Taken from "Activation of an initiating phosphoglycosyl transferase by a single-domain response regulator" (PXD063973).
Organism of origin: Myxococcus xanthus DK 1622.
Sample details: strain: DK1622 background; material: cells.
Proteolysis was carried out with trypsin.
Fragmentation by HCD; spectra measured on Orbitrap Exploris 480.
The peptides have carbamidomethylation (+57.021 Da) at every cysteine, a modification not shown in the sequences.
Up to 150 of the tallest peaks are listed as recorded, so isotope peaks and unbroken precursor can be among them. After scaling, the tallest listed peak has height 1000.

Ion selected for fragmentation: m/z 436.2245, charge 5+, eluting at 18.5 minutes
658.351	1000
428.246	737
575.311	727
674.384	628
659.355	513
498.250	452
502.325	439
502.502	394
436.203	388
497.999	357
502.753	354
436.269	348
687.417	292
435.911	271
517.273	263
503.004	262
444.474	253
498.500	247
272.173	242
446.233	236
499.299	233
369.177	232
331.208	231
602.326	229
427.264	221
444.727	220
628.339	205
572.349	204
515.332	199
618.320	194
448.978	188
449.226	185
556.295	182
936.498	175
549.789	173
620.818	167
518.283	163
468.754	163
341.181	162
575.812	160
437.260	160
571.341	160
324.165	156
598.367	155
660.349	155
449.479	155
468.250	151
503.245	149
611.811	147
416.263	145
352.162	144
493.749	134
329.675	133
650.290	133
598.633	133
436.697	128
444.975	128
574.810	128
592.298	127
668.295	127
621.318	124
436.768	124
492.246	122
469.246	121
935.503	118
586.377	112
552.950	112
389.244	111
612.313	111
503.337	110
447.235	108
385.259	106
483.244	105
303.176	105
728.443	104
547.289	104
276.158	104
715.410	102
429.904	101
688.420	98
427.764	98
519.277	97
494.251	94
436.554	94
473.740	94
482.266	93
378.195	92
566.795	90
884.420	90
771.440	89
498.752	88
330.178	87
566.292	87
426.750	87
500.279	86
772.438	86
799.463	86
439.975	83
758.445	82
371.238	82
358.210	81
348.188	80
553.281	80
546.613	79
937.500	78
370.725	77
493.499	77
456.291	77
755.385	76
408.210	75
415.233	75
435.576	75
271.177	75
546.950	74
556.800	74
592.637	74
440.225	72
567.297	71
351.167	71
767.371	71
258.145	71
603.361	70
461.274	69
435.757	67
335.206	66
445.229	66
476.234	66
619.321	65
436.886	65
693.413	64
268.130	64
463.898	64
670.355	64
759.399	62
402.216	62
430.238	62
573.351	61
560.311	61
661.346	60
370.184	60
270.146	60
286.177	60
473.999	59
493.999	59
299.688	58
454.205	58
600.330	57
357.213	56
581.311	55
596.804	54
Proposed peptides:
1) GIDVHTGSAVEKVEHTADGVR | good, 90%
Chemical formula: C91H149N29O33
Matched intensity: 13%
Cleavages seen: 11 of 20
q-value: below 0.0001
Neutral mass: 2176.086 Da
Interpreted peaks: 258.15 (a3), 268.13 (b3-H2O), 331.21 (y3), 378.20 (y7²⁺), 446.23 (y4), 447.24 (y4 13C), 469.25 (b10²⁺), 483.24 (y9-H2O²⁺), 492.25 (y9²⁺), 517.27 (y5), 547.29 (y10-H2O²⁺), 556.30 (y10²⁺), 556.80 (y10²⁺ 13C), 611.81 (y11-H2O²⁺), 612.31 (y11-H2O²⁺ 13C), 618.32 (y6), 619.32 (y6 13C), 620.82 (y11²⁺), 621.32 (y11²⁺ 13C), 670.36 (y12²⁺), 755.39 (y7), 767.37 (b8), 884.42 (y8)